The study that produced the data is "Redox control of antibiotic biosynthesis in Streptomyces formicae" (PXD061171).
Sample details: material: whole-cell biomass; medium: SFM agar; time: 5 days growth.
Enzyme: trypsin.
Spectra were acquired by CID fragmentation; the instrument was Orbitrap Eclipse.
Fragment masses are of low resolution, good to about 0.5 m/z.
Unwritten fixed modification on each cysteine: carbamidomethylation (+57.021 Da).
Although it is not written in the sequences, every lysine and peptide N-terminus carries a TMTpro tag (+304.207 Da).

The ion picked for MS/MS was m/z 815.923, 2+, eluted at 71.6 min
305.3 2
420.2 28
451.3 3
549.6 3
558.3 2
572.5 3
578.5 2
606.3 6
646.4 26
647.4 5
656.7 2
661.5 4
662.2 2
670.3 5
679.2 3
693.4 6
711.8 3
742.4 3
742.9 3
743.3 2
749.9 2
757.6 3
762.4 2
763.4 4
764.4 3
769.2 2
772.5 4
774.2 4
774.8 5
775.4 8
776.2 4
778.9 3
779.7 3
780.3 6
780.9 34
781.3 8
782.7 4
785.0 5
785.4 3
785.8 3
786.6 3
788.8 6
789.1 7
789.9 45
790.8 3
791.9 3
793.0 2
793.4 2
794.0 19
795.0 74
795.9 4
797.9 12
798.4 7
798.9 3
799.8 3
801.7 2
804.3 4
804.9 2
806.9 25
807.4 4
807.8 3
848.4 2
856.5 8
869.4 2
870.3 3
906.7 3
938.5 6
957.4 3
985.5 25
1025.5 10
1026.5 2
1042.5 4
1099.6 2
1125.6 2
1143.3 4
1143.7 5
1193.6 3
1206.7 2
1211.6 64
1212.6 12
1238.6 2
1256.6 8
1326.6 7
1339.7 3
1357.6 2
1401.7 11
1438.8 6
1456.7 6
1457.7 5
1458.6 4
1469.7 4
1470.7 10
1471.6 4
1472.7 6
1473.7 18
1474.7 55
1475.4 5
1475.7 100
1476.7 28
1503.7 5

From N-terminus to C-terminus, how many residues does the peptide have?
11 residues.

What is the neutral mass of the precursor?
1629.831 Da, obtained as 2 × (m/z − 1.00728).

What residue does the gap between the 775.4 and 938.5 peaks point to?
Spacing 163.1 -> tyrosine (Y), residue mass 163.1.

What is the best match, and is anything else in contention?
DWSYEGTLTVR
Certainty: confident

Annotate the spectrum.
m/z 1211.6: y(10)
m/z 420.2: b(1)
m/z 646.4: y(6)
m/z 985.5: b(5)
m/z 806.9: p-18^2+
m/z 1212.6: y(10) iso1
m/z 1025.5: y(9)
m/z 775.4: y(7)
m/z 1256.6: b(8)
m/z 856.5: b(4)
m/z 938.5: y(8)
m/z 606.3: b(2)
m/z 693.4: b(3)
m/z 1438.8: b(10)-18
m/z 1456.7: b(10)
m/z 1457.7: b(10) iso1
m/z 647.4: y(6) iso1
m/z 1042.5: b(6)
m/z 1193.6: y(10)-18
m/z 1339.7: b(9)-18
m/z 957.4: a(5)
m/z 1026.5: y(9) iso1
m/z 1238.6: b(8)-18
m/z 1357.6: b(9)

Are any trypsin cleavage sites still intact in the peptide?
No missed sites.

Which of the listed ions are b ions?
b1, b2, b3, b4, b5, b6, b8, b9 and b10.

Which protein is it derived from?
Beta-glucosidase (KY5_1020c, A0A291Q3E8), residues 451 to 461.

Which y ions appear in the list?
y6, y7, y8, y9 and y10.